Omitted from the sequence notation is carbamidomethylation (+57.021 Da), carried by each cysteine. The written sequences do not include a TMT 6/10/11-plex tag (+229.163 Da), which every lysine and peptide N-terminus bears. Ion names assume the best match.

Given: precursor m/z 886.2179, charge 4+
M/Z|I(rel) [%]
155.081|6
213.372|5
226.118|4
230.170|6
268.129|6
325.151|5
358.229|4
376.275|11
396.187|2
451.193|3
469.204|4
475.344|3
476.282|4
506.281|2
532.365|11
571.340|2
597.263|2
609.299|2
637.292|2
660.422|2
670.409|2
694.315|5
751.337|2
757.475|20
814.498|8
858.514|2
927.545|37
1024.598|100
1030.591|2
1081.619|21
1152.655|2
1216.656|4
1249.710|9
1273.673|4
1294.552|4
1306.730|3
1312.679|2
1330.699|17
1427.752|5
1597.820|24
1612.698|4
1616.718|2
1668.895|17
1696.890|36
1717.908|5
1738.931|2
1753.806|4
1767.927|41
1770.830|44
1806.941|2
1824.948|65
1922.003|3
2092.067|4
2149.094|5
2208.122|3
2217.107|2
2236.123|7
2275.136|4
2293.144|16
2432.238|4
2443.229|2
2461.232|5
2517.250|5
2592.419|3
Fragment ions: y1 (376.275); y2 (475.344); y3 (532.365); y4 (660.422); y5 (757.475); y6 (814.498); y7 (927.545); y8 (1024.598); y9 (1081.619); y10 (1152.655); y11 (1249.710); y12 (1306.730); y17 (1717.908); b2 (358.229); b11 (1427.752); b13 (1597.820); b14 (1696.890); b15 (1767.927); b16 (1824.948); b17 (1922.003); b19 (2092.067); b20 (2149.094); b21 (2236.123); b22 (2293.144); b24 (2461.232); b16-H2O (1806.941); b22-H2O (2275.136); b24-H2O (2443.229); a14 (1668.895); a21 (2208.122); internal GP (155.081); internal PQ (226.118); internal GPP(ox) (268.129); internal GPP(ox)G (325.151); internal P(ox)GPQ (396.187); internal PP(ox)GGSG (469.204); intact tag (230.170)
Ranked matches:
1. GAP(ox)GEKGEGGP(ox)P(ox)GVAGPP(ox)GGSGPAGPP(ox)GPQGVK	65%
2. another sequence or form	35%
Neutral mass: 3540.842 Da

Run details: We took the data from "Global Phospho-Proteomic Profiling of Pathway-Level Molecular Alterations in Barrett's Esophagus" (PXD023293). The biological source of the sample is Homo sapiens. The sample: material: esophageal biopsy; multiplexed: Barrett's esophagus, paired adjacent normal and non-Barrett's control biopsies. The digestion used trypsin. Instrument: Q Exactive HF-X. Fragment m/z values are singly charged equivalents where a charge could be assigned, and as recorded otherwise.